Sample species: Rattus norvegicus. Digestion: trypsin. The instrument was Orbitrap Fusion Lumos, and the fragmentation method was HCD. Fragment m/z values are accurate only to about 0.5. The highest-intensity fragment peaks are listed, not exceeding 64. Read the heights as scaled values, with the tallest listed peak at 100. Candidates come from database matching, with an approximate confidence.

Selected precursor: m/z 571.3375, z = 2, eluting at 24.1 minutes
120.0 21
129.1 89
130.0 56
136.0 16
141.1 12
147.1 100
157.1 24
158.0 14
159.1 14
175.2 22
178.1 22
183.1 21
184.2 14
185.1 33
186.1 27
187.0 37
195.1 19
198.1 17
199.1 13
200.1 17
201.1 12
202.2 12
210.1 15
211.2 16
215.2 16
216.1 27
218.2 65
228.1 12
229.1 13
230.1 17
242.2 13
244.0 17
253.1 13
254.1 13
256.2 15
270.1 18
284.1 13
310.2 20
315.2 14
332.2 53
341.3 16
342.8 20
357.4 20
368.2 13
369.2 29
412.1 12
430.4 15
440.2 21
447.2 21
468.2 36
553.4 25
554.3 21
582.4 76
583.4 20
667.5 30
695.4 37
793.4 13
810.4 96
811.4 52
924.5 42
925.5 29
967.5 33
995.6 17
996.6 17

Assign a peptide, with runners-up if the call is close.
RLVVNIDNAK
Chance of being right: 99%

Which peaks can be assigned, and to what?
- 147.1: y_1 +K
- 218.2: y_2 +A
- 332.2: y_3 +N
- 447.2: y_4 +D
- 270.1: b_2 +RL
- 369.2: b_3 +V
- 468.2: b_4 +V
- 582.4: b_5 +N
- 695.4: b_6 +I
- 810.4: b_7 +D
- 924.5: b_8 +N
- 995.6: b_9 +A
- 200.1: y_2-H2O
- 253.1: b_2-NH3
- 793.4: b_7-NH3
- 242.2: a_2
- 341.3: a_3
- 440.2: a_4
- 667.5: a_6
- 129.1: a_1 or y_1-H2O
- 583.4: b_5 isotope
- 811.4: b_7 isotope
- 925.5: b_8 isotope

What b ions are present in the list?
b2, b3, b4, b5, b6, b7, b8 and b9.

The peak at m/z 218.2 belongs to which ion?
The ion observed at m/z 218.2 is y_2. It represents the last 2 residues (AK), charge 1+.

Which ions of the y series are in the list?
y1, y2, y3 and y4.

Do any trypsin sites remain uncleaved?
Missed cleavage count: 1; located after R1.